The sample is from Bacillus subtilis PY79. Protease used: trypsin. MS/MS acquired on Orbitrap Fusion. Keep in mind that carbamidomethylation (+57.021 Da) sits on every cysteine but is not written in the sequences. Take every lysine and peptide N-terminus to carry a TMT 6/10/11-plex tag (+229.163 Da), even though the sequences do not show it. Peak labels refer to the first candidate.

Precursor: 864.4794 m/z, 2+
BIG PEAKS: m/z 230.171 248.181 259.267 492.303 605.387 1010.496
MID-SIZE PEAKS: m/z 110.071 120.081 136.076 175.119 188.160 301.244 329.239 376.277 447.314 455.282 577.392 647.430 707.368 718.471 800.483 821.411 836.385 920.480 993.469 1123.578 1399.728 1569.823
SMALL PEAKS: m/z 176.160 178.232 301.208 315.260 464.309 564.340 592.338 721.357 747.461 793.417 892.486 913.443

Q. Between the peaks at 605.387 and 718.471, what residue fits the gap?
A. The observed gap, 113.084, agrees with the residue mass of leucine or isoleucine (L/I), 113.084.

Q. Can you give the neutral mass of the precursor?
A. It is 1726.944 Da, since (m/z − 1.00728) × 2 gives that value.

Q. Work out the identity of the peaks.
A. 175.12 y1 +R | 913.44 y7 | 1010.50 y8 +P | 1123.58 y9 +L | 1399.73 y11 +YL | 329.24 b1 +V | 492.30 b2 +Y | 605.39 b3 +L | 718.47 b4 +L | 993.47 y8-NH3 | 301.24 a1 | 464.31 a2 | 577.39 a3 | 721.36 int PPYTYV | 136.08 Imm-Y | 230.17 cleaved tag

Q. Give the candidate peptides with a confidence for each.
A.
1. VYLLPPYTYVDR | 99%

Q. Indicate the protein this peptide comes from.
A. Uncharacterized protein YpiF (ypiF, P54391), residues 59 to 70.